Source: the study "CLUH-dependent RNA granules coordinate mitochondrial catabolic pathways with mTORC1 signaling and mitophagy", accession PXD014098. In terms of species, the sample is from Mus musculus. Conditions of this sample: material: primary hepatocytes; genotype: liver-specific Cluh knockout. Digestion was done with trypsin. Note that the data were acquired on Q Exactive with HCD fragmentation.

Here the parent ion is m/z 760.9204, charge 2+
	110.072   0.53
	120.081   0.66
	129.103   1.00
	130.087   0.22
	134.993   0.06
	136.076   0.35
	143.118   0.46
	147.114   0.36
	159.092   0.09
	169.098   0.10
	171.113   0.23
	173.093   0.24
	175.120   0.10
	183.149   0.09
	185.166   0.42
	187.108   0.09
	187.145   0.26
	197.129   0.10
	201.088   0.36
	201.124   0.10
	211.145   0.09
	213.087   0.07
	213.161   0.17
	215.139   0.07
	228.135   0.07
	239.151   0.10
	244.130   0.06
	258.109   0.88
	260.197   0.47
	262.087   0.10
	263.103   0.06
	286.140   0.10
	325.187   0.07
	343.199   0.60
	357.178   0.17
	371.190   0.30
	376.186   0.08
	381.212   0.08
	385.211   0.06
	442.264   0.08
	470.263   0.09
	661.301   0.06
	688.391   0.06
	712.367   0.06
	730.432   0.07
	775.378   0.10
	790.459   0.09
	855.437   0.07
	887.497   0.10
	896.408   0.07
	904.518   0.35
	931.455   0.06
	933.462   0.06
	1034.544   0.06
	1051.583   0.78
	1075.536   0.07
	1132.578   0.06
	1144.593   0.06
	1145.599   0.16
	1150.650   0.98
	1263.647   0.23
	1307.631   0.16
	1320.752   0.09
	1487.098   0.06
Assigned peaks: y2 at 260.197, y7 at 790.459, y8 at 904.518, y9 at 1051.583, y10 at 1150.650, y12 at 1320.752, b2 at 201.088, b3 at 258.109, b4 at 371.190, b5 at 470.263, y8-NH3 at 887.497, y9-NH3 at 1034.544, a2 at 173.093, a4 at 343.199, a5 at 442.264, internal-GI-CO at 143.118, internal-GI at 171.113, internal-IV-CO at 185.166, internal-TI-CO at 187.145, internal-TI-H2O at 197.129, internal-IV at 213.161, internal-TI at 215.139, imm F at 120.081
Peptide matches:
- AEGIVFNTQSTIKL, probability 99%
Modified residues: none | Formula: C68H113N17O22 | Theoretical neutral mass: 1519.8246 Da | Precursor mass error: +1.1 ppm | Backbone bonds with an ion: 7 of 13 | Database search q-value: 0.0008 | Source protein: Alpha-aminoadipic semialdehyde synthase, mitochondrial (Aass, Q99K67) | Precursor neutral mass: 1519.826 Da | Order not fixed by the main ion series: A1-E2, T8-I12, K13-L14